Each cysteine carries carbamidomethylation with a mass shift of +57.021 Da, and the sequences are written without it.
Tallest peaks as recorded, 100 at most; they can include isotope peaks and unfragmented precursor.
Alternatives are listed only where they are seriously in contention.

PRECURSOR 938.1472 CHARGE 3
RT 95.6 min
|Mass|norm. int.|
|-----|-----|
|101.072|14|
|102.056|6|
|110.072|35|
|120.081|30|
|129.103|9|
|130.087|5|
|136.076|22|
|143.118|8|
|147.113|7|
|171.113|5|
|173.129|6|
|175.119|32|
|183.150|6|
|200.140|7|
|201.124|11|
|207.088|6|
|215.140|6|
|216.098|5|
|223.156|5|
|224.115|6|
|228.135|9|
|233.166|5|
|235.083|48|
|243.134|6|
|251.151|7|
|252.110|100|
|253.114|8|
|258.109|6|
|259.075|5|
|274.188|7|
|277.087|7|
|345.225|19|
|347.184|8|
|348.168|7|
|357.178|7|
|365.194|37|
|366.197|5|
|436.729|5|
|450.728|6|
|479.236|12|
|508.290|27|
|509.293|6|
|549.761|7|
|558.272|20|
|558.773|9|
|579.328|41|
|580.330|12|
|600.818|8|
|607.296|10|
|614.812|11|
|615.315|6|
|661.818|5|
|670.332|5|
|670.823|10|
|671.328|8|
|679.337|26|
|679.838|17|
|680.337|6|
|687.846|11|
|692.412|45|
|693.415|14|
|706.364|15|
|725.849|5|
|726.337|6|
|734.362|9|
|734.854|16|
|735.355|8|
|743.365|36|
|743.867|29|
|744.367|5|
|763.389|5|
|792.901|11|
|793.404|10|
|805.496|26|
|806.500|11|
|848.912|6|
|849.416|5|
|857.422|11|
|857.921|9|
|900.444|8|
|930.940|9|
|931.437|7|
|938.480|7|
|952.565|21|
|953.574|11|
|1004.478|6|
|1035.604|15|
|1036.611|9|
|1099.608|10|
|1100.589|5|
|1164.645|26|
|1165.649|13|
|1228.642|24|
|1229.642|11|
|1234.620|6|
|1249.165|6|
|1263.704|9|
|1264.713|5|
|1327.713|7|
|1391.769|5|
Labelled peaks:
175.12 → y1
274.19 → y2
345.23 → y3
508.29 → y4
579.33 → y5
692.41 → y6
805.50 → y7
952.57 → y8
1099.61 → y9
1327.71 → y11
252.11 → b2
365.19 → b3
479.24 → b4
607.30 → b5
706.36 → b6
763.39 → b7
900.44 → b8
450.73 → b8^2
558.27 → b11^2
614.81 → b12^2
679.34 → b13^2
743.37 → b14^2
792.90 → b15^2
857.42 → b16^2
930.94 → b17^2
1004.48 → b18^2
1234.62 → b22^2
1035.60 → y9-CH4SO
1164.65 → y10-CH4SO
1391.77 → y12-CH4SO
235.08 → b2-NH3
347.18 → b3-H2O
348.17 → b3-NH3
549.76 → b11-NH3^2
670.33 → b13-H2O^2
670.82 → b13-NH3^2
734.36 → b14-H2O^2
734.85 → b14-NH3^2
848.91 → b16-NH3^2
224.12 → a2
143.12 → internal GL-CO
171.11 → internal GL
200.14 → internal LN-CO
215.14 → internal LE-CO
216.10 → internal TGG
223.16 → internal HL-CO
228.14 → internal LN
243.13 → internal LE
251.15 → internal HL
258.11 → internal EQ
259.08 → internal EM(+15.99)-H2O
277.09 → internal EM(+15.99)
357.18 → internal EQV
101.07 → immonium Q
102.06 → immonium E
110.07 → immonium H
120.08 → immonium F
136.08 → immonium Y
253.11 → b2 13C
366.20 → b3 13C
509.29 → y4 13C
558.77 → b11^2 13C
580.33 → y5 13C
615.32 → b12^2 13C
671.33 → b13-NH3^2 13C
679.84 → b13^2 13C
680.34 → b13^2 13C2
693.42 → y6 13C
735.36 → b14-NH3^2 13C
743.87 → b14^2 13C
744.37 → b14^2 13C2
793.40 → b15^2 13C
806.50 → y7 13C
849.42 → b16-NH3^2 13C
857.92 → b16^2 13C
931.44 → b17^2 13C
953.57 → y8 13C
1036.61 → y9-CH4SO 13C
1165.65 → y10-CH4SO 13C
Potential peptides:
1. NHLNQVGHTGGLEQVEM(+15.99)FLLAYAVR [0.99]
Modified residues: oxidation on M17; Formula: C124H194N36O37S; Calculated mass: 2811.4126 Da; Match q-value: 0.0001; Protein's organism: Homo sapiens; Order not fixed by the main ion series: N1-H2, T9-G11

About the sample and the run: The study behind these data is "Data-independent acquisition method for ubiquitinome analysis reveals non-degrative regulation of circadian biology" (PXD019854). Taxon: Homo sapiens. Sample conditions: strain: U2OS; material: cells; treatment: MG132 (proteasome inhibitor); dose: 10 µM; time: 4 h; medium: DMEM with 10% fetal bovine serum; extract: diGly (K-ε-GG) antibody enrichment; fraction: pool P1. The protease used was trypsin. Peptides were fragmented with HCD and the spectra were recorded on Q Exactive.